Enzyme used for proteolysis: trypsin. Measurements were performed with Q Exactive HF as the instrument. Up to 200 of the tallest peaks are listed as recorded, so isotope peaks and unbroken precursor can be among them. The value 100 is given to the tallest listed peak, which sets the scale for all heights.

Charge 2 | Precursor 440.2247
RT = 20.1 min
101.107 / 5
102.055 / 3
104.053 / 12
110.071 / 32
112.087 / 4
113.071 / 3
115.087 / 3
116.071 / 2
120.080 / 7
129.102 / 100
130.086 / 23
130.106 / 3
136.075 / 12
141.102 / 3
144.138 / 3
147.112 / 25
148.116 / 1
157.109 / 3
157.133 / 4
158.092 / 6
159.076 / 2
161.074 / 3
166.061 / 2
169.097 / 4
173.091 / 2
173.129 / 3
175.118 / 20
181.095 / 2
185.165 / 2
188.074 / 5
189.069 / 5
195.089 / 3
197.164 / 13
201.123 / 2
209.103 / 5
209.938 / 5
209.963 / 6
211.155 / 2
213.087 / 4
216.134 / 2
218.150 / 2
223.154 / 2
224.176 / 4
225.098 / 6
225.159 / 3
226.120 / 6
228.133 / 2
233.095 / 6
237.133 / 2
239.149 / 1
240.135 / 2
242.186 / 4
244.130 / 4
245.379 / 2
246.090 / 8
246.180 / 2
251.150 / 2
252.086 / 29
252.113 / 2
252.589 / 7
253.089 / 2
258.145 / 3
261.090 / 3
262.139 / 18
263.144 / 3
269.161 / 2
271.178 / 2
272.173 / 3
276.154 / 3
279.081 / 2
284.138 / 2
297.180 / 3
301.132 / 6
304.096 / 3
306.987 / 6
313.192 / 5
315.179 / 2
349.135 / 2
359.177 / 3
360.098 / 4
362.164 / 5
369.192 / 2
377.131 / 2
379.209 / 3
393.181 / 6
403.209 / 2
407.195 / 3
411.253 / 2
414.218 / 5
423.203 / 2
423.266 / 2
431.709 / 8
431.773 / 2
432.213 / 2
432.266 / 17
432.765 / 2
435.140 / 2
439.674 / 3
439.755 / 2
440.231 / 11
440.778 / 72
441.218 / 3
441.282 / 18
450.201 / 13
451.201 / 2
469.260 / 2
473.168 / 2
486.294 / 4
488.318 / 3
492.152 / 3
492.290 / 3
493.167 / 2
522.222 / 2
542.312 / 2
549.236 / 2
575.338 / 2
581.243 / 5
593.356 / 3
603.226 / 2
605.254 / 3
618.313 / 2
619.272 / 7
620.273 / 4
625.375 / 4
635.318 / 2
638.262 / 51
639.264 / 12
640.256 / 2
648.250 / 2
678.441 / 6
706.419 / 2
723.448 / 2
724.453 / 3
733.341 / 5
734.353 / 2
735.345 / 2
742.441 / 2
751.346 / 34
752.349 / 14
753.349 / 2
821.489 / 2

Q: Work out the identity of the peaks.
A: y1-H2O = 129.102, y6 = 638.262, y7 = 751.346, y1 = 147.112, y1-NH3 = 130.086, y2 = 262.139, y7 13C = 752.349, y4 = 450.201, imm. M = 104.053, y6 13C = 639.264, prec-NH3++ = 431.709, int(GMG) = 246.090, y3 = 393.181, y5 = 581.243, b7 = 733.341, a1 = 101.107, b2 = 242.186, y2-H2O = 244.130, b2-H2O = 224.176, int(GMD) = 304.096, y1-H2O 13C = 130.106, b2-NH3 = 225.159, int(LGMG) = 359.177, y2 13C = 263.144, int(GMGM) = 377.131, prec-NH3++ 13C = 432.213, b6 = 618.313, y7 13C2 = 753.349, y4 13C = 451.201, b5-H2O = 469.260, y1 13C = 148.116

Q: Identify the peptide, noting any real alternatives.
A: KLGMGMDK (99%)

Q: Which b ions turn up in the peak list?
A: b2, b6 and b7.